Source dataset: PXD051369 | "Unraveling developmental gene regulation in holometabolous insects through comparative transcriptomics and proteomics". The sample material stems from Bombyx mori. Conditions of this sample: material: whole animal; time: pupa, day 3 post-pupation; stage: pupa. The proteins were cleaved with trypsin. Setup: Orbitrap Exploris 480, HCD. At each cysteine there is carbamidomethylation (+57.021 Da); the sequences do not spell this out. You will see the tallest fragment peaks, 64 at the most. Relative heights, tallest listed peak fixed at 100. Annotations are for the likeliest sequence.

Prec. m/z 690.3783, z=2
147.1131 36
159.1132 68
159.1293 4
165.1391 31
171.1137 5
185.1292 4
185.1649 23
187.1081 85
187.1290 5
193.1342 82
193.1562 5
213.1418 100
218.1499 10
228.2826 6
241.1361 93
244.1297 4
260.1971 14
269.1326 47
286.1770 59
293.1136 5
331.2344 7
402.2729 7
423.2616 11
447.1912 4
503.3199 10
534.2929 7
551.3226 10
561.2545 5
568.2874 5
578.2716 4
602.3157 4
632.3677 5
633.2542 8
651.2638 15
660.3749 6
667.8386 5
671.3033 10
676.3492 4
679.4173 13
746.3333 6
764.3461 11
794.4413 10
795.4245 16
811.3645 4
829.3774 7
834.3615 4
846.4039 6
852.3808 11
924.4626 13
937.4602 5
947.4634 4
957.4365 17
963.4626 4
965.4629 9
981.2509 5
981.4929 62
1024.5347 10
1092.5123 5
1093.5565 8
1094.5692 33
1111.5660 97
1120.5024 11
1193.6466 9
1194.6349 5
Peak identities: b2 (187.1081), a2 (159.1132), y9 (981.4929), b3 (286.1770), y1 (147.1131), y10 (1094.5692), y7 (795.4245), y8 (924.4626), y5 (503.3199), y2 (218.1499), y11 (1193.6466), y3 (331.2344), y4 (402.2729), y6 (632.3677)
Top hit: SVVIGEYETAIAK
Match confidence: 99%
Molecular formula: C62H102N14O21 | Error: +5.5 ppm | Cleavages seen: 11 of 12 | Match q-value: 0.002 | Measured neutral mass: 1378.742 Da | Termini: one end was not made by the enzyme | Stretches of unproven order: S1-V2